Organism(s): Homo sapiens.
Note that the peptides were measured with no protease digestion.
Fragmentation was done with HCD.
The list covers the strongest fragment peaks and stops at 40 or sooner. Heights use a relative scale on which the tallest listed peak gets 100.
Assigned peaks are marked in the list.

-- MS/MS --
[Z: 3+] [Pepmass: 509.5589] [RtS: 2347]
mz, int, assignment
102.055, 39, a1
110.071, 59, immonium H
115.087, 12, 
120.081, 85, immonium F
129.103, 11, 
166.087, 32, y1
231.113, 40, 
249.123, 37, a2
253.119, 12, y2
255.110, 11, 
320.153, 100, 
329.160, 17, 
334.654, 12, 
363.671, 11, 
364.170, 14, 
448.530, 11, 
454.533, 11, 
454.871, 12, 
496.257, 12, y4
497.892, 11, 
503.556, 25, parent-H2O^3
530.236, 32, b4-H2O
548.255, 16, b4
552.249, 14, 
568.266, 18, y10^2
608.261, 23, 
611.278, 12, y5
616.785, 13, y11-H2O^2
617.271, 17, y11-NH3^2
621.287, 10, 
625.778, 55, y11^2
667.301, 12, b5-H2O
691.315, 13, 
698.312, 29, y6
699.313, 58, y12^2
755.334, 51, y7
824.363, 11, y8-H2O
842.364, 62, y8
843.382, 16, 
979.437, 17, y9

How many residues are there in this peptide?
Its length is 13 residues.

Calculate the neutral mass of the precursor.
1525.655 Da, where the mass equals 3 times (m/z − 1.00728).

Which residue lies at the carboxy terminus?
Phenylalanine, symbol F.

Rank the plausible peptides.
- EFDRHSGSDRSSF (almost certain, 99%)

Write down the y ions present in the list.
y1, y2, y4, y5, y6, y7, y8, y9, y10, y11 and y12.

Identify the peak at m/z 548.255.
It is b4 at m/z 548.255: the first 4 residues (EFDR), charge 1+.

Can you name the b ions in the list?
b4.